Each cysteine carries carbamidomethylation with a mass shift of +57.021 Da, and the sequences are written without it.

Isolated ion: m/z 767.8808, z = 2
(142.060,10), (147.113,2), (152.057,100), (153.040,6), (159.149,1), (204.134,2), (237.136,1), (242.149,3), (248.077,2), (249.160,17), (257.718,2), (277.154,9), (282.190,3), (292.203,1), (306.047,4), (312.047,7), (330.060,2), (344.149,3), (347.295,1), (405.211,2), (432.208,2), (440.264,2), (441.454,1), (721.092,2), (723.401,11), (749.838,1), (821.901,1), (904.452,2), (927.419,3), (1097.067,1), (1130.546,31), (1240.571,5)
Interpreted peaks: 147.113 [y1 +K], 204.134 [y2 +G], 440.264 [y4 +HV], 904.452 [y8], 1130.546 [y10 +PE], 277.154 [b2 +YL], 405.211 [b3 +Q], 249.160 [a2]
Assignment: YLQPETFTDHVGK
P(correct): 99%
Elemental formula: C70H103N17O22 | Calculated mass: 1533.7464 Da | Error: +0.4 ppm | Matched intensity: 27% | Backbone bonds with an ion: 6 of 12 | Taxon: Caenorhabditis elegans | Observed mass: 1533.747 Da | Order not fixed by the main ion series: Y1-L2, P4-E5, T6-D9, H10-V11

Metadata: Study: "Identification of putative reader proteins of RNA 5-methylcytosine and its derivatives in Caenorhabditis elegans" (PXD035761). Species of origin: Caenorhabditis elegans. Recorded for this sample: material: whole worm lysate, RNA bait pulldown; time: gravid adult; medium: NGM plates with E. coli HB101. Digest: trypsin. Instrument = Q Exactive. The peak lists were processed by MaxQuant, which moves fragments of known charge to their 1+ m/z.